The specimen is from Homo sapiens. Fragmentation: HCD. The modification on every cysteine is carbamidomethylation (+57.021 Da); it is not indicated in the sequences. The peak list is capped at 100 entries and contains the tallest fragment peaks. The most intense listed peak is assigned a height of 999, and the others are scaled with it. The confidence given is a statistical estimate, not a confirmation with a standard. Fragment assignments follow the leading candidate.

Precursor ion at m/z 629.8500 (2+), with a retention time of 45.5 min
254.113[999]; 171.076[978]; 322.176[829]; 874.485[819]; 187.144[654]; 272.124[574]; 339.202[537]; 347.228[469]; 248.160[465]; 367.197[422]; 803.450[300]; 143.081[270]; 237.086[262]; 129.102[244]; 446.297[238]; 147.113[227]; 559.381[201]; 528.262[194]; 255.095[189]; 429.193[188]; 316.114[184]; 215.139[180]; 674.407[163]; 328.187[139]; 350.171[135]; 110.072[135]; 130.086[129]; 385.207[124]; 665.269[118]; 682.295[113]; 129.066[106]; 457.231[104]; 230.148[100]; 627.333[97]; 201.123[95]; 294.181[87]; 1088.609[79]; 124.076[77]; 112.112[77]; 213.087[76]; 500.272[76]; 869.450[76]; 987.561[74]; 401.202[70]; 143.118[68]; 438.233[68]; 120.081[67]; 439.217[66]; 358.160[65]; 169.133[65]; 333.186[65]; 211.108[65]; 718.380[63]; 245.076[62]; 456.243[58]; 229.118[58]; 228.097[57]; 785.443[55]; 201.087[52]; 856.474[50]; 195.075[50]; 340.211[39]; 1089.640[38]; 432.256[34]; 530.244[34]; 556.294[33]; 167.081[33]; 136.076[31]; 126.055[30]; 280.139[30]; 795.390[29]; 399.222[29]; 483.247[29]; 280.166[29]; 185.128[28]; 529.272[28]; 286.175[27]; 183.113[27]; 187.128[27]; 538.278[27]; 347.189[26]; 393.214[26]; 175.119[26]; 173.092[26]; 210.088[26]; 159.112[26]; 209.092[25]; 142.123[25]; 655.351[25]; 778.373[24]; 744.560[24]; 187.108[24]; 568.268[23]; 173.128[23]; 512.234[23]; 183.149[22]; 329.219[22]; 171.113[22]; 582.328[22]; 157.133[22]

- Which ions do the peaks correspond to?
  {"254.113": "b2-H2O", "171.076": "b1", "874.485": "y8", "187.144": "int(TI-CO)", "272.124": "b2", "347.228": "y3", "248.160": "y2", "367.197": "b3-H2O", "803.450": "y7", "143.081": "a1", "129.102": "y1-H2O", "446.297": "y4", "147.113": "y1", "559.381": "y5", "255.095": "b2-NH3", "316.114": "int(AED)", "215.139": "int(TI)", "674.407": "y6", "328.187": "int(DLV)", "130.086": "y1-NH3", "385.207": "b3", "457.231": "int(EDLV)", "230.148": "y2-H2O", "201.123": "int(VT)", "1088.609": "y10", "438.233": "b4-H2O", "439.217": "b4-NH3", "358.160": "int(EDL)", "245.076": "int(ED)", "456.243": "b4", "229.118": "int(DL)", "785.443": "y7-H2O", "201.087": "int(AE)", "856.474": "y8-H2O", "795.390": "b7-H2O", "185.128": "int(IA)", "286.175": "int(TIA)", "183.113": "int(VT-H2O)", "173.092": "int(AE-CO)", "173.128": "int(VT-CO)", "329.219": "y3-H2O", "157.133": "int(IA-CO)"}

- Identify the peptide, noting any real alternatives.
  [Acetyl]-QTIAEDLVVTK (confidence 99%)

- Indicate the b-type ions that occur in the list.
  b1, b2, b3 and b4.

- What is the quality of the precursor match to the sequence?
  Taking 629.8481 as the calculated m/z, the error equals +3.0 ppm.

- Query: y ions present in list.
  y1, y2, y3, y4, y5, y6, y7, y8 and y10.